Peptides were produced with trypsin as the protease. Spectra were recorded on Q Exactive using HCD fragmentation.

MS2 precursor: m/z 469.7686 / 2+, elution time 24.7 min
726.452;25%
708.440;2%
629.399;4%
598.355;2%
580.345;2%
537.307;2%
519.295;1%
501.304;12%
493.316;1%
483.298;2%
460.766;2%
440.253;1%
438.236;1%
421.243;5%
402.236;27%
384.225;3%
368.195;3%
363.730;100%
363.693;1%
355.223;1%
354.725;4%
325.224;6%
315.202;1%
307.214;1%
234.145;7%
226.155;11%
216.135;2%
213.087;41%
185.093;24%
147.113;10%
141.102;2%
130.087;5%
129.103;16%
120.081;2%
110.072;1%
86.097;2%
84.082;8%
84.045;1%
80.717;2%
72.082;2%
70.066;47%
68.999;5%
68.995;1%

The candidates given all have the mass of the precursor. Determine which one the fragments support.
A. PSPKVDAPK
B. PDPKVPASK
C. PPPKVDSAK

Option B: PDPKVPASK.

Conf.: 0.99
Explained peaks: 363.730 -> y7 2+ | 70.066 -> imm. P | 213.087 -> b2 | 402.236 -> y4 | 726.452 -> y7 | 185.093 -> a2 | 129.103 -> y1-H2O | 501.304 -> y5 | 226.155 -> int. PK | 147.113 -> y1 | 84.082 -> imm. K-NH3 | 234.145 -> y2 | 325.224 -> int. PKV | 421.243 -> y8 2+ | 130.087 -> y1-NH3 | 354.725 -> y7-H2O 2+ | 629.399 -> y6 | 384.225 -> y4-H2O | 537.307 -> b5 | 460.766 -> parent-H2O 2+ | 216.135 -> y2-H2O | 708.440 -> y7-H2O | 580.345 -> int. PKVPAS | 72.082 -> imm. V | 483.298 -> y5-H2O | 440.253 -> int. DPKV | 438.236 -> b4 | 315.202 -> y6 2+ | 493.316 -> int. PKVPA | 519.295 -> b5-H2O